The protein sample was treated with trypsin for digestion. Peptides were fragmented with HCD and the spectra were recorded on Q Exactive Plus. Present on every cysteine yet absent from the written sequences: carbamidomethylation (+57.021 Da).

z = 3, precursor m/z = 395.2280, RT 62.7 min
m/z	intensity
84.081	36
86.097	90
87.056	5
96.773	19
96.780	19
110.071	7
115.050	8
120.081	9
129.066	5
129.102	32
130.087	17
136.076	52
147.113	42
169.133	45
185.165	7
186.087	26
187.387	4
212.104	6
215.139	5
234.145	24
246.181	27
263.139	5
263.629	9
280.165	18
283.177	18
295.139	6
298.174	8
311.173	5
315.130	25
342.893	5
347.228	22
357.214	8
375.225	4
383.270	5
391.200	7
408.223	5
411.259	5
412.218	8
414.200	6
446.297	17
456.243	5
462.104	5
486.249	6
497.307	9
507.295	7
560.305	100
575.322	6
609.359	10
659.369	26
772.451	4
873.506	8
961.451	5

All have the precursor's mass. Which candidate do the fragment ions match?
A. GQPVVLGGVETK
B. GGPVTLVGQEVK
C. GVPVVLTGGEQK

Choice B (GGPVTLVGQEVK).

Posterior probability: 0.99
Ions assigned: imm K-NH3 at 84.08; imm L/I at 86.10; a2 at 87.06; b2 at 115.05; y1-H2O at 129.10; y1-NH3 at 130.09; y1 at 147.11; internal-GQ at 186.09; b3 at 212.10; internal-TL at 215.14; y2 at 246.18; internal-PVT-H2O at 280.17; a4 at 283.18; internal-PVT at 298.17; b4 at 311.17; internal-GQE at 315.13; y3-H2O at 357.21; y3 at 375.23; internal-PVTL at 411.26; b5 at 412.22; internal-VGQE at 414.20; y4-NH3 at 486.25; b6-H2O at 507.30; y5 at 560.31; y6 at 659.37; y7 at 772.45; y8 at 873.51